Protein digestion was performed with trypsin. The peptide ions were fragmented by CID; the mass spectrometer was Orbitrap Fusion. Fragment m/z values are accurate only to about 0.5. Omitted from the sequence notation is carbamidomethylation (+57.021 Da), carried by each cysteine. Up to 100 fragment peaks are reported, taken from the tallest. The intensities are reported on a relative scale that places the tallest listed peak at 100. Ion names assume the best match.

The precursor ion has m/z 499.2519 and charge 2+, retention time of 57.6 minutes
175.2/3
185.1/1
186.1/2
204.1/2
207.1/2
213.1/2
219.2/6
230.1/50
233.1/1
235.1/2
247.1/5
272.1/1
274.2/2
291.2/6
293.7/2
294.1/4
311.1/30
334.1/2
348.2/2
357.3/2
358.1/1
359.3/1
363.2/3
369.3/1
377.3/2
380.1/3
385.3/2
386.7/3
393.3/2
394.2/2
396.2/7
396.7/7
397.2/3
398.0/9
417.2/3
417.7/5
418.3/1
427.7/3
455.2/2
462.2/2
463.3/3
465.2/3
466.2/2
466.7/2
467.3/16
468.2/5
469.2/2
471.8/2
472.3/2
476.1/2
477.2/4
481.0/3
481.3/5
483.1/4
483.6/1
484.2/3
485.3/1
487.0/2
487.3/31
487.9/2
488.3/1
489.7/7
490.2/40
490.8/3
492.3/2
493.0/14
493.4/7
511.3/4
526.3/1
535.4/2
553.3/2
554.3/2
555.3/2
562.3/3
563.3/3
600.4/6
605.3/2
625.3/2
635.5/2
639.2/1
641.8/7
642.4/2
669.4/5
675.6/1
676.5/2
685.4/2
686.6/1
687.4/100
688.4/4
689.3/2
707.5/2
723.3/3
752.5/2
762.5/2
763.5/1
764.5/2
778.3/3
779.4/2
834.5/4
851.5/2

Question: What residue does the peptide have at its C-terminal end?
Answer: The residue is lysine (K).

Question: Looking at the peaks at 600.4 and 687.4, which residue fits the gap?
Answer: Observed 87.0, residue mass 87.0, matched to serine (S).

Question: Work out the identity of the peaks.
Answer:
274.2 y3-NH3
291.2 y3
311.1 b2
380.1 b3-H2O
398.0 b3
487.3 y5
490.2 precursor-H2O++
511.3 b4
600.4 y6
669.4 y7-H2O
687.4 y7
688.4 y7 iso1
834.5 y8
851.5 b8

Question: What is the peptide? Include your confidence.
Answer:
1. YM(ox)SLPVSGK (99%)